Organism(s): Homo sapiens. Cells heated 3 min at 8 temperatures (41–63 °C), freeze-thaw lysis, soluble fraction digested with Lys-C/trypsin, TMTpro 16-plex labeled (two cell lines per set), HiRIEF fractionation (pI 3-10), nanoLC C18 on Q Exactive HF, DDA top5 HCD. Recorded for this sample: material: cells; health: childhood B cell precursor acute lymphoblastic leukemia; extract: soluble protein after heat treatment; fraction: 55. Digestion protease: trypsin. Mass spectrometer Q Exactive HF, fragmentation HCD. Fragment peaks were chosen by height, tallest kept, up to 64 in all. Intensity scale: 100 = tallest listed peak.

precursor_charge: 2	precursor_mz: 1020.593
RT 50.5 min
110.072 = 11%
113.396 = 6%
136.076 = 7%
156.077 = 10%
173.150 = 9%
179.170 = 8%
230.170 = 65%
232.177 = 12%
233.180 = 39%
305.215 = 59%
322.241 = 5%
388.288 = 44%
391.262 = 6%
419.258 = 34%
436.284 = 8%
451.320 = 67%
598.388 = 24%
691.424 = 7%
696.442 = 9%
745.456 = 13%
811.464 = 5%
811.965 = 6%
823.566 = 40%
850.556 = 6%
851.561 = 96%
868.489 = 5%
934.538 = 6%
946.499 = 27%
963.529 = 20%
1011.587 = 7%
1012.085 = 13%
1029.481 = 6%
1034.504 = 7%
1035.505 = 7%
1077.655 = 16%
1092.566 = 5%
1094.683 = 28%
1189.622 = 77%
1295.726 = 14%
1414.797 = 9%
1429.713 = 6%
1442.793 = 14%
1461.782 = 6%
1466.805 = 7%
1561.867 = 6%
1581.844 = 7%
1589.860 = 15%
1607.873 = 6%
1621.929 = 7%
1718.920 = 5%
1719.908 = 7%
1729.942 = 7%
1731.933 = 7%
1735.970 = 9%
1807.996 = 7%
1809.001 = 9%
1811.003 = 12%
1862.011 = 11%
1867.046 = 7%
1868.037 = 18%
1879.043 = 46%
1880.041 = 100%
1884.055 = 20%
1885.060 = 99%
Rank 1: (tmtpro)-NK(tmtpro)PEW(diox)FFK(tmtpro) - 90%
Backbone bonds with an ion: 7 of 7
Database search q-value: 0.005
Protein match: Glutathione S-transferase omega-1 (GSTO1, P78417)
Position in protein: 58-65
Species: Homo sapiens
Peak identities: 305.215: whole tag; 391.262: a1; 419.258: b1; 451.320: y1; 598.388: y2; 745.456: y3; 811.464: y7 2+; 811.965: y7 2+ M+1; 823.566: a2; 851.561: b2; 946.499: y4-NH3; 963.529: y4; 1011.587: precursor-H2O 2+; 1012.085: precursor-NH3 2+; 1077.655: b4; 1092.566: y5; 1189.622: y6; 1295.726: b5; 1414.797: a6; 1442.793: b6; 1561.867: a7; 1589.860: b7; 1621.929: y7